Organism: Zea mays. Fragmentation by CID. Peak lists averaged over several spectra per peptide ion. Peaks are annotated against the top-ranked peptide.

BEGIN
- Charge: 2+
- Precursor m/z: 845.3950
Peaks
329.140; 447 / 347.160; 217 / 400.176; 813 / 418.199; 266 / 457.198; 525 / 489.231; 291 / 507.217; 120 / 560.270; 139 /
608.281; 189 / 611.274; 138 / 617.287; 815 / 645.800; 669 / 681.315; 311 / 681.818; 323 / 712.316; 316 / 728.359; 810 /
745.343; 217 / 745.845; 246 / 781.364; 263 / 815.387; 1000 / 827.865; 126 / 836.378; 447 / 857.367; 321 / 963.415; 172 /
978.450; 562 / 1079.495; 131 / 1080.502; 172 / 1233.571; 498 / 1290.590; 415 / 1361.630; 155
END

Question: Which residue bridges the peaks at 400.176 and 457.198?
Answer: gap=57.022; residue=glycine (G); residue mass=57.021

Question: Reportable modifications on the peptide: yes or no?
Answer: Reportable modification: yes; acetylation on the N-terminus.

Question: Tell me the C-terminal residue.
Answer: R = arginine.

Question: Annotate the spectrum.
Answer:
m/z 347.160: y3+ +GDR
m/z 418.199: y4+ +A
m/z 489.231: y5+ +A
m/z 560.270: y6+ +A
m/z 728.359: y8+ +PA
m/z 815.387: y9+ +S
m/z 978.450: y10+ +Y
m/z 1079.495: y11+ +T
m/z 1233.571: y13+ +PG
m/z 617.287: y13++
m/z 1290.590: y14+ +G
m/z 645.800: y14++
m/z 1361.630: y15+ +A
m/z 681.315: y15++
m/z 745.343: y16++ +Q
m/z 329.140: b3+ +(ac)-SAQ
m/z 400.176: b4+ +A
m/z 457.198: b5+ +G
m/z 611.274: b7+ +PG
m/z 712.316: b8+ +T
m/z 608.281: y13-H2O++
m/z 857.367: b9-H2O+
m/z 836.378: parent-H2O++
m/z 681.818: y15++ M+1
m/z 745.845: y16++ M+1
m/z 1080.502: y11+ M+1

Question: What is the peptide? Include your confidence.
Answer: (ac)-SAQAGPGTYSPAAAAGDR
Conf.: very high

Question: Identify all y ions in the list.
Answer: y3, y4, y5, y6, y8, y9, y10, y11, y13, y14, y15 and y16.

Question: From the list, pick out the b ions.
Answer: b3, b4, b5, b7 and b8.

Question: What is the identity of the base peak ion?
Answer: At m/z 815.387: y9+, corresponding to the last 9 residues (SPAAAAGDR), charge 1+.

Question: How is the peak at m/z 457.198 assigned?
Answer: The m/z 457.198 peak is b5+, meaning the first 5 residues (SAQAG), charge 1+.